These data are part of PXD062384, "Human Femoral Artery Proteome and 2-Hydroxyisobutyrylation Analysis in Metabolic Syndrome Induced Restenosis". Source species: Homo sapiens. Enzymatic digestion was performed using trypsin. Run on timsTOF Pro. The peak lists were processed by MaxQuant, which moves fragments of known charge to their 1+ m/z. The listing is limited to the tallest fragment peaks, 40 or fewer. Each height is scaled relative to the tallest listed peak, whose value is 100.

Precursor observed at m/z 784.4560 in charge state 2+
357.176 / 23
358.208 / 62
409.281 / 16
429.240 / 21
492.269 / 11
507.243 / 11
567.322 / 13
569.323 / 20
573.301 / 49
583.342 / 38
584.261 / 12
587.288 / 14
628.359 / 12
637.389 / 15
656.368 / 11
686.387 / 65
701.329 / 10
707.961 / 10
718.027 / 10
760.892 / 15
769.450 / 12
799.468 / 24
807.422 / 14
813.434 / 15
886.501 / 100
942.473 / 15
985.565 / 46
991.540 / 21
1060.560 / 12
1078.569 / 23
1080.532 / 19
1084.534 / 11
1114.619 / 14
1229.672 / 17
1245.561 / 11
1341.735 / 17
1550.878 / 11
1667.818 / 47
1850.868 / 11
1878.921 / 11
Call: LILNEVSLLGSAPGGK
How sure: 0.99
Other contenders: none
Precursor error: -0.4 ppm
Intensity explained: 53%
Bonds covered: 9 of 15
Protein match: Aldehyde oxidase (AOX1, Q06278)
Residues whose order the peaks leave open: L3-N4, G10-S11, P13-K16
Interpreted peaks: internal LNE = 357.176, y4 = 358.208, y5 = 429.240, y7 = 573.301, b5 = 583.342, y8 = 686.387, b7 = 769.450, y9 = 799.468, y10 = 886.501, y11 = 985.565, y12 = 1114.619, y14 = 1341.735